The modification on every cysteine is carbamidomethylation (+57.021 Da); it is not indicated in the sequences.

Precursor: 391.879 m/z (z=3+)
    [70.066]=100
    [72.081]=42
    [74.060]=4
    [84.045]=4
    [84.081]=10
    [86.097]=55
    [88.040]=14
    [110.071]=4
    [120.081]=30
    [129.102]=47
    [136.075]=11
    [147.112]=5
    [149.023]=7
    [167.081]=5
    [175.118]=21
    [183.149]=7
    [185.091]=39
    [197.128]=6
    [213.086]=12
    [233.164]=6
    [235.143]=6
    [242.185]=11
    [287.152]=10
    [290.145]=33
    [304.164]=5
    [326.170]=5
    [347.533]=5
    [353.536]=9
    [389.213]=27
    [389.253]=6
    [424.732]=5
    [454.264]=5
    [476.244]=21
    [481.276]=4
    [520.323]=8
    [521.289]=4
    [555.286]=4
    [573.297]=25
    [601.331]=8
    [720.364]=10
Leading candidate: DPIKFPSVN[Deamidated]R
Reliability: secure
Alternatives: none close
Calculated monoisotopic mass: 1172.6190 Da; Explained intensity: 80%; Bond coverage: 9 of 9; From protein: Catalase (CNAG_05256, J9VJW0); Residues: 141-150; Taxon: Cryptococcus neoformans; Order not fixed by the main ion series: none
Explained peaks:
P immonium: 70.066
V immonium: 72.081
K-17 immonium: 84.081
L/I immonium: 86.097
a1: 88.040
F immonium: 120.081
y1: 175.118
a2: 185.091
b2: 213.086
int(IK): 242.185
y5^2: 287.152
y2: 290.145
b3: 326.170
y9^3: 353.536
y3: 389.213
int(IKF): 389.253
y7^2: 424.732
b4: 454.264
y4: 476.244
y8^2: 481.276
y9-17^2: 521.289
y5-18: 555.286
y5: 573.297
b5: 601.331
y6: 720.364

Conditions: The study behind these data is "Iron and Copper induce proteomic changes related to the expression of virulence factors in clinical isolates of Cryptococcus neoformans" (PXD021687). Sample species: Cryptococcus neoformans VNI. Recorded for this sample: strain: clinical isolate 2807 (VNI); material: cytoplasmic protein extract of yeast cells; medium: minimal medium. Enzyme: trypsin. Mass spectrometer used: Q Exactive HF.